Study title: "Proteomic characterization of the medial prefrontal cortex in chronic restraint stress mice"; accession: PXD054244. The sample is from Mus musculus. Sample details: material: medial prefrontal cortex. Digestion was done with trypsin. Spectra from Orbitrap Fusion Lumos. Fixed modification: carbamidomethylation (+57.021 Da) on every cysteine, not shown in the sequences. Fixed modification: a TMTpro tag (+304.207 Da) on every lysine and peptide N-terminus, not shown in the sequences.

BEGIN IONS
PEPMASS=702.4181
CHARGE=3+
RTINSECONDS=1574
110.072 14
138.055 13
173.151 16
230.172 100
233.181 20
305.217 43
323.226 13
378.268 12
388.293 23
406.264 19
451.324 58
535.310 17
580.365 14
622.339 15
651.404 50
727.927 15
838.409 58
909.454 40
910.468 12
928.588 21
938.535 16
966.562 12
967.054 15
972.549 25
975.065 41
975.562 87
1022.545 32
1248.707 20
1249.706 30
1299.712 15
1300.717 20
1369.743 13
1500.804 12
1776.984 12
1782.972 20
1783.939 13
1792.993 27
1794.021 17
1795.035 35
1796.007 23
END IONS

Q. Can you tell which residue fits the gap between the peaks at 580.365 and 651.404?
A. Taking the difference yields 71.039, in agreement with alanine (A), residue mass 71.037.

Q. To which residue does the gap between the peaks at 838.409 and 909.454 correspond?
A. Observed 71.045, residue mass 71.037, matched to alanine (A).

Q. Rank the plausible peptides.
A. TESSEALKAEK (confident, 99%)

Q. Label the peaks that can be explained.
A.
  305.22 whole tag
  378.27 a(1)
  406.26 b(1)
  451.32 y(1)
  535.31 b(2)
  580.37 y(2)
  622.34 b(3)
  651.40 y(3)
  727.93 b(8)(2+)
  838.41 b(5)
  909.45 b(6)
  1022.55 b(7)

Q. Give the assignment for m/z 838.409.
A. At m/z 838.409: b(5), corresponding to the first 5 residues (TESSE), charge 1+.

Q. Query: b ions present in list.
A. b1, b2, b3, b5, b6, b7 and b8.

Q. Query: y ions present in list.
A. y1, y2 and y3.